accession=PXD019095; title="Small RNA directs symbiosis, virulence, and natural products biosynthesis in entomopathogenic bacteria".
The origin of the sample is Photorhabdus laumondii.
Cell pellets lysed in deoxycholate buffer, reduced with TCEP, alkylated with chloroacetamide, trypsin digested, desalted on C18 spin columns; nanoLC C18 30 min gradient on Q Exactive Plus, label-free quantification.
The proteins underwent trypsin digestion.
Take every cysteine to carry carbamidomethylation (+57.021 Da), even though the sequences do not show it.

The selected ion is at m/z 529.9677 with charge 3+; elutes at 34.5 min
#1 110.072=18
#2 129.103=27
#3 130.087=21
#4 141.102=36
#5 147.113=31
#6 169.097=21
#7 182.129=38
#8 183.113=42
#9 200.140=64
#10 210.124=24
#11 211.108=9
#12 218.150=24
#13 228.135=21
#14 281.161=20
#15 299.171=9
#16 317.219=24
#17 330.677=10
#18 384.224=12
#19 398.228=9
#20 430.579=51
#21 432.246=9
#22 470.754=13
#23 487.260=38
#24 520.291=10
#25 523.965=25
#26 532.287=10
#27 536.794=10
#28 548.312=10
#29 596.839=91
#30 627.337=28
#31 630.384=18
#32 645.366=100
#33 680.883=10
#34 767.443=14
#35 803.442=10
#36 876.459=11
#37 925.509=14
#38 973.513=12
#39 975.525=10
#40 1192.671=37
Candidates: {"QVAPPGLSAHVVDVAK": "99%"}
Modifications: none | Molecular formula: C71H118N20O21 | Calculated mass: 1586.8780 Da | Error: +2.0 ppm | Explained intensity: 82% | Bond coverage: 11 of 15 | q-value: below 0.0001 | Taxon: Photorhabdus laumondii | Measured neutral mass: 1586.881 Da | Stretches of unproven order: Q1-V2, G6-L7, S8-A9
Ion assignments: immonium H at 110.072, y_1-H2O+ at 129.103, y_1-NH3+ at 130.087, internal-AP-CO at 141.102, y_1+ at 147.113, internal-AP at 169.097, a_2+ at 200.140, b_2-H2O+ at 210.124, b_2-NH3+ at 211.108, y_2+ at 218.150, b_2+ at 228.135, b_3-H2O+ at 281.161, b_3+ at 299.171, y_3+ at 317.219, y_7++ at 384.224, y_13+++ at 430.579, y_4+ at 432.246, b_10-H2O++ at 470.754, b_11-H2O++ at 520.291, parent-H2O+++ at 523.965, b_6-H2O+ at 532.287, y_11++ at 548.312, y_12++ at 596.839, b_13-H2O++ at 627.337, y_6+ at 630.384, y_13++ at 645.366, y_14++ at 680.883, y_7+ at 767.443, b_9-H2O+ at 803.442, y_9+ at 925.509, y_12+ at 1192.671